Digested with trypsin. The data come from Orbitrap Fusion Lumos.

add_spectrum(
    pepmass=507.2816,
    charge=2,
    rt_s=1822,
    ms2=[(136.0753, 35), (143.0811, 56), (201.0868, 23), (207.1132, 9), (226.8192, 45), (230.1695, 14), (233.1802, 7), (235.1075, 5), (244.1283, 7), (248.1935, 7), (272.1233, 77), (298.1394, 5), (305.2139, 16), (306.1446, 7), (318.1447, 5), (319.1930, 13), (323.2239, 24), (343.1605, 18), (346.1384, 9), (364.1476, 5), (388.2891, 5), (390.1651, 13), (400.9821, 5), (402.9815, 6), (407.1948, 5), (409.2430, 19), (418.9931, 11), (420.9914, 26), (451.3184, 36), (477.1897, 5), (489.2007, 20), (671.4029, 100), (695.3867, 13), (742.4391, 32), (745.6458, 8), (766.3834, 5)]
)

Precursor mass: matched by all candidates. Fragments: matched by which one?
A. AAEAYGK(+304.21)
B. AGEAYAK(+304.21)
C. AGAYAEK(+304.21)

A, AAEAYGK(+304.21). Match counts for b and y ions: 6 for A, 1 for B and 1 for C.

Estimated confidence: 85%
Marked peaks: [(136.08, "imm(Y)"), (143.08, "b2"), (201.09, "int AE"), (207.11, "int AY-CO"), (235.11, "int AY"), (244.13, "a3"), (272.12, "b3"), (305.21, "intact tag"), (343.16, "b4"), (346.14, "int EAY-H2O"), (364.15, "int EAY"), (451.32, "y1"), (671.40, "y3"), (742.44, "y4")]